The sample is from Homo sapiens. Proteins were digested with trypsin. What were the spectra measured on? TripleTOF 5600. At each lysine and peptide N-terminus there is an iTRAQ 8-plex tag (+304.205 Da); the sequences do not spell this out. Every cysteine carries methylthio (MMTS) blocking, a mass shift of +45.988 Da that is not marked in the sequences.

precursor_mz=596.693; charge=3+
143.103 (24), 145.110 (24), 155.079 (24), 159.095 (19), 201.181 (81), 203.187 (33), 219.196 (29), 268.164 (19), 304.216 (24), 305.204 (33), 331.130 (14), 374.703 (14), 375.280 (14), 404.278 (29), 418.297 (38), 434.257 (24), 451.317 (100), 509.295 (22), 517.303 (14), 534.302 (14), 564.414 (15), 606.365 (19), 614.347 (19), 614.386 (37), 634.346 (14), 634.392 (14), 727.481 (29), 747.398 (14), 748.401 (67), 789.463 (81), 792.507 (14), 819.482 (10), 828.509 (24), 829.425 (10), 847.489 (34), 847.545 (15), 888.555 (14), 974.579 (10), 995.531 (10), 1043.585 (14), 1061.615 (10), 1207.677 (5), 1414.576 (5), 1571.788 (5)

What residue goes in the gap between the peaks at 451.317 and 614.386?
gap=163.069; residue=tyrosine (Y); residue mass=163.063

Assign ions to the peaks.
mz,ion
451.32,y1
614.39,y2
828.51,y4
434.26,b1
748.40,b4
847.49,b5
1061.62,b7
1043.59,b7-H2O
606.37,a3
819.48,a5

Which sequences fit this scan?
1) ETVNVITLYK: 0.99

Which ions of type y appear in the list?
y1, y2 and y4.

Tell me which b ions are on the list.
b1, b4, b5 and b7.